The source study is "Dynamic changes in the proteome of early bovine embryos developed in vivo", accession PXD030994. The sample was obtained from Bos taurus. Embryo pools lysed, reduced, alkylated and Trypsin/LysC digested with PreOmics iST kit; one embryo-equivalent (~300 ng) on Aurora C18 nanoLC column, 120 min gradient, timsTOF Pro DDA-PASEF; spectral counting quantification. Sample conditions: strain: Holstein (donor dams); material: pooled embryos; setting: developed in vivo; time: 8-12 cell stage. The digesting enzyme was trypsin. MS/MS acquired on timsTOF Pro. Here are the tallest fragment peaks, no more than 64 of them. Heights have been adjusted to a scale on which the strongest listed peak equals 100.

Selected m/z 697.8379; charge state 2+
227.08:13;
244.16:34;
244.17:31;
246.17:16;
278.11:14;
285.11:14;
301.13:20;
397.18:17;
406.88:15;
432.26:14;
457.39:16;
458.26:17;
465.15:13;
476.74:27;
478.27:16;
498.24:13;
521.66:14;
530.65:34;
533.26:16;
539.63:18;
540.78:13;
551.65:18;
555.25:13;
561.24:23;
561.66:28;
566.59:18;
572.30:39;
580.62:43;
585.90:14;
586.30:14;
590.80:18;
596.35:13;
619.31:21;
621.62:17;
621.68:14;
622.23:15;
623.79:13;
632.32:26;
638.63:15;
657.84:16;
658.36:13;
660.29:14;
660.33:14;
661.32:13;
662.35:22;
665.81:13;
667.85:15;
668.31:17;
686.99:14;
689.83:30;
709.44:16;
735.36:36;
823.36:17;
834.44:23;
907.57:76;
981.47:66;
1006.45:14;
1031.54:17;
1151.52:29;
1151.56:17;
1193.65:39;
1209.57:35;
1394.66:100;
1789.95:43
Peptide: WGGIM(ox)VYNVDPK - firm, 99%
Modified residues: oxidation on M5; Formula: C64H95N15O18S; Cleavages seen: 8 of 11; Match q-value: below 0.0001; From protein: GPI-anchor transamidase component PIGS (PIGS, Q3SZL5)
What each peak is:
244.17,y2
458.26,y4
572.30,y5
735.36,y6
834.44,y7
981.47,y8
1151.56,y10
301.13,b3
561.24,b5
660.33,b6
1151.52,b10
632.32,a6